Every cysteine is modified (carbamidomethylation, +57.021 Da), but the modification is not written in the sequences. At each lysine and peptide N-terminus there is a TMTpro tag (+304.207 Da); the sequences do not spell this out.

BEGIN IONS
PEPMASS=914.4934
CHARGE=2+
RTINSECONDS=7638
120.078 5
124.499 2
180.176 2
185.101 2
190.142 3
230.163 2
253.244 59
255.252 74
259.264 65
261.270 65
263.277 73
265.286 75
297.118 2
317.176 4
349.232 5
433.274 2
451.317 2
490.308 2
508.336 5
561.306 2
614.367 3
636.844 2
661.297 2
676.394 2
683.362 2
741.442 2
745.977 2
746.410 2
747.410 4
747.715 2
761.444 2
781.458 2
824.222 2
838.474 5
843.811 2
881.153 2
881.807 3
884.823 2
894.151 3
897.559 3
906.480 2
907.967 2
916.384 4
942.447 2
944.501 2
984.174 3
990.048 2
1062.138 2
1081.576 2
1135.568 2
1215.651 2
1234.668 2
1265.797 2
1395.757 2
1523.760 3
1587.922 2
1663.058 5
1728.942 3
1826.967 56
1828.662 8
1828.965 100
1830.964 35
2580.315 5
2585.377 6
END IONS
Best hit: AGGWAGWGSWGK (0.90)
Mods: only the fixed ones
Elemental formula: C74[13C]14H124N18[15N]4O20
Theoretical neutral mass: 1826.9713 Da
Residues the ladder does not order: A1-G2, G3-A5, G6-W7, S9-W10
Peak annotations: 838.474 y5+, 508.336 y2+, 747.410 b5+, 1081.576 y7+, 781.458 y4+, 1135.568 y8-NH3+, 451.317 y1+, 433.274 b2+

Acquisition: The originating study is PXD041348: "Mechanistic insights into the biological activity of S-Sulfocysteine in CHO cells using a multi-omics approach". Derived from Cricetulus griseus. Conditions of this sample: run type: fraction series; strain: CHO-K1 GS; material: cells; extract: tryptic peptides, high pH reversed-phase fraction; fraction: fraction 4. enzyme=trypsin. Instrument of acquisition: timsTOF Pro.